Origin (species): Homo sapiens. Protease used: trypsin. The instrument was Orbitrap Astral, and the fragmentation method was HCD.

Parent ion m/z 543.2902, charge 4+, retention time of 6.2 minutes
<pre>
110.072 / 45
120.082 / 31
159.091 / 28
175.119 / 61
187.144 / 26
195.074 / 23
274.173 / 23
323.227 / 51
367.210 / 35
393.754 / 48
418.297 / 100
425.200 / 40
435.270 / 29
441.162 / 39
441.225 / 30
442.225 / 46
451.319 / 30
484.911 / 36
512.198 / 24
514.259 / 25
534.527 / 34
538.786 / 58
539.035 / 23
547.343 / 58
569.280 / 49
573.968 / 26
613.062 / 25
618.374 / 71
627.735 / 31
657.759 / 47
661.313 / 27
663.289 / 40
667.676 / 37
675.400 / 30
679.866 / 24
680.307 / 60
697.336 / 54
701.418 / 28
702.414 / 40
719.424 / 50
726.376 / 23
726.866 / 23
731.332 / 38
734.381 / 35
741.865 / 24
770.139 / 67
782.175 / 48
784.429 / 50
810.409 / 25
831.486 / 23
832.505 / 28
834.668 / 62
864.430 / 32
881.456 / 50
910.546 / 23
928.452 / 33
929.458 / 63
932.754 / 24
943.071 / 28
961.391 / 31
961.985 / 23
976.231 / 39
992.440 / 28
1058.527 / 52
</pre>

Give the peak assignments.
175.119 y1, 441.225 y3, 569.280 y4, 697.336 y5, 810.409 y6, 881.456 y7, 726.376 y12^2+, 418.297 b1, 547.343 b2, 618.374 b3, 719.424 b4, 832.505 b5, 680.307 y5-NH3, 864.430 y7-NH3, 661.313 y11-NH3^2+, 701.418 b4-H2O, 538.786 precursor-H2O^4+, 539.035 precursor-NH3^4+, 110.072 immonium H

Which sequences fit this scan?
[TMTpro]-LEATLQEEAAIQQEHR
Conf.: 99%
Other candidates: n/a

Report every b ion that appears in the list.
b1, b2, b3, b4 and b5.